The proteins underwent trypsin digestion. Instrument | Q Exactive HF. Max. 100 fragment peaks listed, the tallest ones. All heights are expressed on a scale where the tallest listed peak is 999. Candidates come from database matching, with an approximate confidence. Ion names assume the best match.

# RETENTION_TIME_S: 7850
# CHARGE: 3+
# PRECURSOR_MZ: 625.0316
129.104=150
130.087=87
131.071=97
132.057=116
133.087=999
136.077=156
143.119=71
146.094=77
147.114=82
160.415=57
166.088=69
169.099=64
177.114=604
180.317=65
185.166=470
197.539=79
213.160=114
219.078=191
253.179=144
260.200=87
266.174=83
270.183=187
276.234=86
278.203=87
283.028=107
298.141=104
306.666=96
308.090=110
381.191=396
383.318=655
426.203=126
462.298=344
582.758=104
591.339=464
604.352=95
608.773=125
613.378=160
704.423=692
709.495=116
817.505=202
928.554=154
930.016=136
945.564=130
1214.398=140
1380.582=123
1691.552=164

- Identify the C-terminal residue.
  Lysine, i.e. K.

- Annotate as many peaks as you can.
  y6 at 704.423 | a2 at 185.166 | y5 at 591.339 | y4 at 462.298 | y7 at 817.505 | b3 at 270.183 | b6-H2O at 613.378 | y8-NH3 at 928.554 | y1-H2O at 129.104 | y8 at 945.564 | int PAEQ at 426.203 | b2 at 213.160 | int PAE at 298.141 | y1-NH3 at 130.087 | y2 at 260.200 | y1 at 147.114

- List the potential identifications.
  #1 IVGLFTPAEQLLETTLK, high

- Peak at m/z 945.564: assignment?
  You are looking at y8 at m/z 945.564, which corresponds to the last 8 residues (QLLETTLK), charge 1+.

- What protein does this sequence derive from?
  Putative glutamate receptor ionotropic kainate 2-like protein (A0A4D5RK39, Ixodes scapularis), residues 38 to 54.

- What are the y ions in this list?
  y1, y2, y4, y5, y6, y7 and y8.